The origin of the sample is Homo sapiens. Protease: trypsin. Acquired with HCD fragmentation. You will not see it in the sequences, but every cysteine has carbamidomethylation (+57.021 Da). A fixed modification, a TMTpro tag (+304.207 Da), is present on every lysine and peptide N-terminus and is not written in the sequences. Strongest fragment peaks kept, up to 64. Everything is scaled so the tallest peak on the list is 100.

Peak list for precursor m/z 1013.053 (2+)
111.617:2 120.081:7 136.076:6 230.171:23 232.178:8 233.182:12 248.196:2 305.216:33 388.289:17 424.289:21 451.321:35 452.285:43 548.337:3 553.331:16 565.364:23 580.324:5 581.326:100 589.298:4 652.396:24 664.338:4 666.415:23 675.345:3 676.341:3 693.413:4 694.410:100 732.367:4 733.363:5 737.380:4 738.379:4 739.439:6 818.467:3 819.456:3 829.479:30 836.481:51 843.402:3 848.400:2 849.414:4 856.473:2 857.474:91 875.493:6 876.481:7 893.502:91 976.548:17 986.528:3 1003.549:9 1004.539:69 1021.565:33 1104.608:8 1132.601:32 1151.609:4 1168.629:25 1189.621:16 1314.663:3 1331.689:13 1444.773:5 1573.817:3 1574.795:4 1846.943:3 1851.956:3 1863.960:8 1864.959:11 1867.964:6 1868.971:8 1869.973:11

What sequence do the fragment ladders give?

Precursor at m/z 1013.053 and 2+, hence neutral mass 2024.091 Da.

y ions read from the C-terminal end; the starting point is water plus a proton (19.018):
y1 451.321: +432.303 = K(+304.21)
y2 565.364: +114.043 = N
y3 652.396: +87.032 = S
y5 836.481: +184.085 = a gap that fits P + S (order open)
y6 893.502: +57.021 = G
y7 1021.565: +128.063 = Q
y8 1168.629: +147.064 = F
y9 1331.689: +163.060 = Y
y10 1444.773: +113.084 = L/I
y11 1573.817: +129.044 = E
MH+ - last y ion: 451.28 = F with the terminal +304.21

b ions, from the N-terminus, starting at a proton (1.007):
b1 452.285: +451.278 = F with the terminal +304.21
b2 581.326: +129.041 = E
b3 694.410: +113.084 = L/I
b4 857.474: +163.064 = Y
b5 1004.539: +147.065 = F
b6 1132.601: +128.062 = Q
b7 1189.621: +57.020 = G
b 1574.795: +385.174 = a gap, left open
Between the last b ion and the whole peptide (MH+ - H2O): 432.29 = K(+304.21)

Sequence with mass gaps: FELYFQG{184.085}SNK. L is written for L/I.

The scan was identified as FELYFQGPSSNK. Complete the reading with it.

PS weighs 184.085, for the gap of 184.085.
The whole peptide comes to 2024.086 Da, against 2024.091 measured.

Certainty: high, 99%
Fragment ions: y1 = 451.321 | y2 = 565.364 | y3 = 652.396 | y5 = 836.481 | y6 = 893.502 | y7 = 1021.565 | y8 = 1168.629 | y9 = 1331.689 | y10 = 1444.773 | y11 = 1573.817 | b1 = 452.285 | b2 = 581.326 | b3 = 694.410 | b4 = 857.474 | b5 = 1004.539 | b6 = 1132.601 | b7 = 1189.621 | b11 = 1574.795 | y2-NH3 = 548.337 | y5-H2O = 818.467 | y5-NH3 = 819.456 | y6-H2O = 875.493 | y6-NH3 = 876.481 | y7-H2O = 1003.549 | y8-NH3 = 1151.609 | y9-NH3 = 1314.663 | b5-H2O = 986.528 | a1 = 424.289 | a2 = 553.331 | a3 = 666.415 | a4 = 829.479 | a5 = 976.548 | a6 = 1104.608 | imm. F = 120.081 | imm. Y = 136.076 | tag ion = 305.216